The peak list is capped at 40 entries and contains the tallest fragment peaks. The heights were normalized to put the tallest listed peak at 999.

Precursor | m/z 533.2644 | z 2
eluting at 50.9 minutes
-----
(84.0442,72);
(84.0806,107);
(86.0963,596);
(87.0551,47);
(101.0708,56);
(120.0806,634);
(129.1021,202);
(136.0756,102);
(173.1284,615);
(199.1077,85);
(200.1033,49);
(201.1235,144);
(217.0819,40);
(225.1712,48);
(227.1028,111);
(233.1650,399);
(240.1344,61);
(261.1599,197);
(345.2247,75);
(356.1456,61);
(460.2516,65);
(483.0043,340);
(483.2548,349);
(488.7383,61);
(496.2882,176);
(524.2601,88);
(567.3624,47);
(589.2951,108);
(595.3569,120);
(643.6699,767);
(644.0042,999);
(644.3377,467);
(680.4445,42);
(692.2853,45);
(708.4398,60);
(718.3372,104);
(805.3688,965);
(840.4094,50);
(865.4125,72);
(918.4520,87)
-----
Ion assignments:
805.37 y7
120.08 imm. F
86.10 imm. L/I
233.17 a2
261.16 b2
589.30 y5
718.34 y6
524.26 precursor-H2O^2+
918.45 y8
345.22 y3
84.04 imm. E-H2O
460.25 y4
Plausible peptides:
1. FLSEEDRGL: 99%
PTMs: none
Monoisotopic mass: 1064.5138 Da
Share of listed intensity explained: 39%
Protein match: Sorting nexin-6 (SNX6, Q9UNH7)
Location: 11-19

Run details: The material is from Homo sapiens. Keep in mind that nobody digested this sample with a protease before measuring it. Instrument: Orbitrap Fusion (fragmentation by HCD).